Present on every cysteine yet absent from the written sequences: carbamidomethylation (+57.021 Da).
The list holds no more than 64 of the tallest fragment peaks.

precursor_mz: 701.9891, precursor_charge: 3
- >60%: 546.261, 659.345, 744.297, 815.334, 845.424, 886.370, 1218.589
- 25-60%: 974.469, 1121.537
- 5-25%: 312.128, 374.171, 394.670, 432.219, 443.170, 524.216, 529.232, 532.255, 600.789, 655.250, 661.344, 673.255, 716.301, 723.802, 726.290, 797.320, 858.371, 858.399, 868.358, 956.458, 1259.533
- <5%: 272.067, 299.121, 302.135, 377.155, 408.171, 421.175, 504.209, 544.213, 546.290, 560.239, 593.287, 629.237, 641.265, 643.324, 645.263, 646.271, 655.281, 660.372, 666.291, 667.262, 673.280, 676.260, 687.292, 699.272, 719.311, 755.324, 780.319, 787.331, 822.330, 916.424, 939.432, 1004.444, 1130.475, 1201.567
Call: SSHMTEAAAPFEWLNEQR
Probability: 99%
Lower-ranked matches: none found
Modified residues: none
Chemical formula: C91H134N26O30S
Theoretical neutral mass: 2102.9480 Da
Precursor mass error: -1.2 ppm
Bonds covered: 13 of 17
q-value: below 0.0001
Protein match: Venom factor isoform X1 (LOC106592053, A0ABM3DZ83)
Protein positions: 1350-1367
Measured neutral mass: 2102.945 Da
Order taken from the database: S1-H3, E16-R18
Fragment matches:
* 432.22 = y3+
* 546.26 = y4+
* 659.35 = y5+
* 845.42 = y6+
* 974.47 = y7+
* 1121.54 = y8+
* 1218.59 = y9+
* 312.13 = b3+
* 443.17 = b4+
* 544.21 = b5+
* 673.26 = b6+
* 744.30 = b7+
* 815.33 = b8+
* 408.17 = b8++
* 886.37 = b9+
* 1259.53 = b12+
* 529.23 = y4-NH3+
* 956.46 = y7-H2O+
* 1201.57 = y9-NH3+
* 600.79 = y9-H2O++
* 655.25 = b6-H2O+
* 726.29 = b7-H2O+
* 797.32 = b8-H2O+
* 868.36 = b9-H2O+
* 645.26 = a6+
* 716.30 = a7+
* 858.37 = a9+
* 302.14 = int. TEA
* 374.17 = int. PFE

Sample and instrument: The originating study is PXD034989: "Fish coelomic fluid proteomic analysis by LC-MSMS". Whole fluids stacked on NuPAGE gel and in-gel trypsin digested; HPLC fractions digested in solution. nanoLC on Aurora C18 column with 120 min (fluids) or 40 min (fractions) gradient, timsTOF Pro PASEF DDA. The enzyme used for digestion was trypsin. Measured on timsTOF Pro.